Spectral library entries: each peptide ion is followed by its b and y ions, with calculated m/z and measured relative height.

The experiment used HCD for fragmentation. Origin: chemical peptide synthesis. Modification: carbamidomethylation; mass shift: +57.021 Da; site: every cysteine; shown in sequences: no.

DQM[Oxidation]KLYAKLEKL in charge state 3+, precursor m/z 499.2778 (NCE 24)
- 132.102|43 y1
- 244.093|33 b2
- 260.197|16 y2
- 315.713|16 y5^2
- 351.231|16 y6^2
- 389.239|9 y3
- 391.128|9 b3
- 398.189|9 b6^2
- 432.763|21 y7^2
- 489.305|12 y8^2
- 497.755|13 b8^2
- 502.324|41 y4
- 519.223|6 b4
- 553.353|27 y9^2
- 554.297|9 b9^2
- 618.818|18 b10^2
- 626.870|80 y10^2
- 630.419|18 y5
- 632.307|21 b5
- 682.866|100 b11^2
- 701.456|25 y6
- 795.371|11 b6
- 864.519|12 y7
- 866.408|14 b7
- 994.503|5 b8

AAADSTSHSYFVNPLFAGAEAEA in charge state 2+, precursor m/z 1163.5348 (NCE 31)
- 143.081|4 b2
- 214.119|6 b3
- 219.098|7 y2
- 290.135|10 y3
- 329.146|45 b4
- 416.178|2 b5
- 419.177|7 y4
- 490.214|3 y5
- 517.225|2 b6
- 569.744|6 b11^2
- 604.257|3 b7
- 618.273|22 y7
- 619.278|18 b12^2
- 676.299|54 b13^2
- 724.826|38 b14^2
- 741.316|20 b8
- 765.341|9 y8
- 781.368|18 b15^2
- 828.348|27 b9
- 854.902|10 b16^2
- 861.910|1 y16^2
- 890.420|6 b17^2
- 918.931|6 b18^2
- 954.450|2 b19^2
- 975.478|20 y10
- 991.412|31 b10
- 1089.521|3 y11
- 1092.498|1 y21^2
- 1138.480|53 b11
- 1237.548|67 b12
- 1351.591|100 b13
- 1448.644|4 b14
- 1561.728|20 b15
- 1708.797|13 b16
- 1779.834|7 b17
- 1836.855|2 b18
- 1907.892|2 b19

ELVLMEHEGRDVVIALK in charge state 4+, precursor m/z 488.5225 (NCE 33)
- 147.113|100 y1
- 243.134|13 b2
- 260.197|60 y2
- 331.234|19 y3
- 412.907|16 y11^3
- 485.806|9 y9^2
- 499.601|61 y13^3
- 537.296|63 y14^3
- 550.327|13 y10^2
- 570.319|18 y15^3
- 618.857|65 y11^2
- 683.378|83 y12^2
- 748.898|80 y13^2
- 805.440|35 y14^2

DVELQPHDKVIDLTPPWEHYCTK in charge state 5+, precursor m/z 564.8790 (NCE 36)
- 147.113|10 y1
- 215.103|19 b2
- 248.160|6 y2
- 344.145|4 b3
- 354.660|5 y5^2
- 374.168|1 y8^3
- 406.518|6 y9^3
- 408.191|6 y3
- 419.182|1 y6^2
- 440.201|1 y10^3
- 457.229|1 b4
- 512.221|3 y7^2
- 535.282|1 b14^3
- 560.748|22 y8^2
- 571.254|6 y4
- 609.274|100 y9^2
- 659.798|6 y10^2
- 695.354|1 b12^2
- 708.313|8 y5
- 713.682|1 y17^3
- 716.340|1 y11^2
- 746.033|3 y18^3
- 773.853|3 y12^2
- 837.356|4 y6
- 1023.435|3 y7
- 1120.488|8 y8
- 1217.541|7 y9

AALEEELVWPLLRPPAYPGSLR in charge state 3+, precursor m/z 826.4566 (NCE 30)
- 143.081|5 b2
- 175.119|4 y1
- 256.166|13 b3
- 288.203|1 y2
- 385.208|9 b4
- 430.735|1 y8^2
- 479.261|3 y9^2
- 514.251|6 b5
- 529.309|2 y5
- 557.312|7 y10^2
- 613.854|3 y11^2
- 643.293|11 b6
- 670.396|3 y12^2
- 692.373|1 y6
- 718.922|81 y13^2
- 756.377|10 b7
- 811.962|100 y14^2
- 855.446|5 b8
- 860.462|1 y8
- 861.496|52 y15^2
- 918.038|29 y16^2
- 957.515|9 y9
- 982.559|23 y17^2
- 1041.525|1 b9
- 1047.081|24 y18^2
- 1111.602|15 y19^2
- 1168.144|3 y20^2

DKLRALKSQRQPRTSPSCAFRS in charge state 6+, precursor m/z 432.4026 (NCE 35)
- 106.050|26 y1
- 205.113|3 y3^2
- 240.632|2 y4^2
- 244.129|6 b2
- 257.161|2 b4^2
- 262.151|21 y2
- 320.647|3 y5^2
- 349.221|2 b6^2
- 357.213|2 b3
- 399.579|2 b10^3
- 409.219|100 y3
- 413.269|3 b7^2
- 442.265|82 b11^3
- 480.257|91 y4
- 560.332|11 b14^3
- 584.352|6 b5
- 589.343|41 b15^3
- 640.287|19 y5
- 650.705|16 b17^3